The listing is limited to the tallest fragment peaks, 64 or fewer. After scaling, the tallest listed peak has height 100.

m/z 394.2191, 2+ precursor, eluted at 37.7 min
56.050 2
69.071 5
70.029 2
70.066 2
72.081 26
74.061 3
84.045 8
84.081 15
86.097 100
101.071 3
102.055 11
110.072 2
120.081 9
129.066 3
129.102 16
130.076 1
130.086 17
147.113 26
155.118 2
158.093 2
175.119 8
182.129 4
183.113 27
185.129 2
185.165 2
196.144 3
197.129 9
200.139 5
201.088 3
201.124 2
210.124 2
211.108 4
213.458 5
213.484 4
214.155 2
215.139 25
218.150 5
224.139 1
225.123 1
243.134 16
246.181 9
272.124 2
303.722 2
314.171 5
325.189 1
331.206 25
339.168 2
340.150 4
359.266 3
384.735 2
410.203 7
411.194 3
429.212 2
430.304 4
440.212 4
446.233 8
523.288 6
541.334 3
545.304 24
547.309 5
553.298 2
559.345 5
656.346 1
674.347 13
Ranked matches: {"IEVDGVR": "95%"}
Elemental formula: C33H58N10O12
Bonds covered: 5 of 6
Precursor neutral mass: 786.424 Da
Fragment matches: 72.08 (imm V), 84.05 (imm E-H2O), 86.10 (imm L/I), 102.06 (imm E), 158.09 (y1-NH3), 175.12 (y1), 215.14 (a2), 225.12 (b2-H2O), 243.13 (b2), 272.12 (int(VDG)), 331.21 (y3), 429.21 (y4-NH3), 446.23 (y4), 545.30 (y5), 674.35 (y6)

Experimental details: Derived from Fructobacillus tropaeoli. The sample: strain: CRL 2034; material: cell-free extract; medium: MRSf; time: 24 h growth; extract: size-exclusion chromatography selenium peak fraction, trypsin digest. enzyme=trypsin. Recorded with HCD fragmentation (instrument: Q Exactive HF).